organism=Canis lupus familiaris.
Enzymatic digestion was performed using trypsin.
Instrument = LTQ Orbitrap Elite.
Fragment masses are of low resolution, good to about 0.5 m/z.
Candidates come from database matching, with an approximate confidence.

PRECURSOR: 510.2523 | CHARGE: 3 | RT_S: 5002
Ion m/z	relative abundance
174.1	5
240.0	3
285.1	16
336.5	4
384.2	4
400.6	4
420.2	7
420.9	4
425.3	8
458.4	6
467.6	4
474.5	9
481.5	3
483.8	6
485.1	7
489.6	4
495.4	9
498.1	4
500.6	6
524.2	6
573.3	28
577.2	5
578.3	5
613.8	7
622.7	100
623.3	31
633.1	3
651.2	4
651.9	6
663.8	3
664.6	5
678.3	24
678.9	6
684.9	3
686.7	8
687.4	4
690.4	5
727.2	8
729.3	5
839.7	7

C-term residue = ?
It is arginine (R).

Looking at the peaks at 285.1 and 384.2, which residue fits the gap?
A difference of 99.1 is observed; it matches valine (V), residue mass 99.1.

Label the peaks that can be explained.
{"425.3": "y3 +HLR", "524.2": "y4 +V", "400.6": "y6(2+) +EF", "573.3": "y9(2+) +DDD", "622.7": "y10(2+) +V", "686.7": "y11(2+) +Q", "285.1": "b2 +[+57.0215]-VQ", "384.2": "b3 +V", "729.3": "b6 +DDD"}

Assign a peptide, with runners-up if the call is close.
[+57.0215]-VQVDDDEFVHLR
Probability: 85%
Runners-up: other (15%)

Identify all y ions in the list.
y3, y4, y6, y9, y10 and y11.

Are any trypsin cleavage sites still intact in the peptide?
No missed cleavages.

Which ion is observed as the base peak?
The peak at m/z 622.7 belongs to y10(2+), i.e. the last 10 residues (VDDDEFVHLR), charge 2+.

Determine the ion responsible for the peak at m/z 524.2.
The ion at m/z 524.2 is y4, corresponding to the last 4 residues (VHLR), charge 1+.